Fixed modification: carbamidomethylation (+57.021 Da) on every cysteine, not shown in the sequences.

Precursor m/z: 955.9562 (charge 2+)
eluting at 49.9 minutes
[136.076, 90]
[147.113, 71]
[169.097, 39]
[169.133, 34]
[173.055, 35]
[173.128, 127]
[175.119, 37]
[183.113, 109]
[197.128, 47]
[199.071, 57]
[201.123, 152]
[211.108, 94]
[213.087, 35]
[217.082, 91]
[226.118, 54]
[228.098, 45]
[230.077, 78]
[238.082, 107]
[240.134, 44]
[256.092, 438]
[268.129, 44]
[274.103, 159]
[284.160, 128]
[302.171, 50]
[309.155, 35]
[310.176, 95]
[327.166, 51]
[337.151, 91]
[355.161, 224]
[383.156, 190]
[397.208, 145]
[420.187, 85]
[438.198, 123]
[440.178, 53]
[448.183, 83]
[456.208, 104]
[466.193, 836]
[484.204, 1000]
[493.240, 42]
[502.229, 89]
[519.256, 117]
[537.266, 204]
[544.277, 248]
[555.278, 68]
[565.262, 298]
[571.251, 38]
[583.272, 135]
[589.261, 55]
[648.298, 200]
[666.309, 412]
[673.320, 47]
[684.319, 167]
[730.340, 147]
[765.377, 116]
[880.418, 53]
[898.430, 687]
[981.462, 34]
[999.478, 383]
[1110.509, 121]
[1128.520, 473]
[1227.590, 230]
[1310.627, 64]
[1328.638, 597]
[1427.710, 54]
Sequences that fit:
1. [-17.0265]-QVGDTVTVETPAGEFSYK [0.99]
Modified residues: cyclisation to pyroglutamate on the N-terminus
Elemental formula: C85H127N19O31
Monoisotopic mass: 1909.8945 Da
Mass error: +1.7 ppm
Cleavages seen: 15 of 17
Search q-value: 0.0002
Protein match: Transcription elongation factor GreA (greA, C7G5P5)
Fragment ions:
ion	m/z
immonium Y	136.08
y1+	147.11
int. PA	169.10
int. GD	173.06
int. TV-CO	173.13
a2+	183.11
int. DT-H2O	199.07
int. TV	201.12
b2+	211.11
int. DT	217.08
int. PAG	226.12
a3+	240.13
int. GDT-H2O	256.09
b3+	268.13
int. GDT	274.10
int. TVT-H2O	284.16
int. TVT	302.17
y2+	310.18
int. TPAG	327.17
a4+	355.16
b4+	383.16
y3+	397.21
a5+	456.21
b5-H2O+	466.19
b5+	484.20
int. PAGEF	502.23
y4+	544.28
a6+	555.28
b6-H2O+	565.26
b6+	583.27
int. PAGEFS	589.26
b7-H2O+	666.31
y5+	673.32
b7+	684.32
y6+	730.34
b8-H2O+	765.38
y8-H2O+	880.42
y8+	898.43
y9-H2O+	981.46
y9+	999.48
y10-H2O+	1110.51
y10+	1128.52
y11+	1227.59
y12-H2O+	1310.63
y12+	1328.64
y13+	1427.71

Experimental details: The sample was obtained from Roseburia intestinalis L1-82. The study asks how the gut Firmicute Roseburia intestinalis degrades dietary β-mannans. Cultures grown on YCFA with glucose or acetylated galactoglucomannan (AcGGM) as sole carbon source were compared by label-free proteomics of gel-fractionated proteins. Sample conditions: strain: L1-82; genome: PRJNA30005; medium: YCFA with 0.5% acetylated galactoglucomannan; time: mid-exponential phase. The protease here was trypsin. The measurements used Q Exactive as the mass spectrometer and HCD for fragmentation.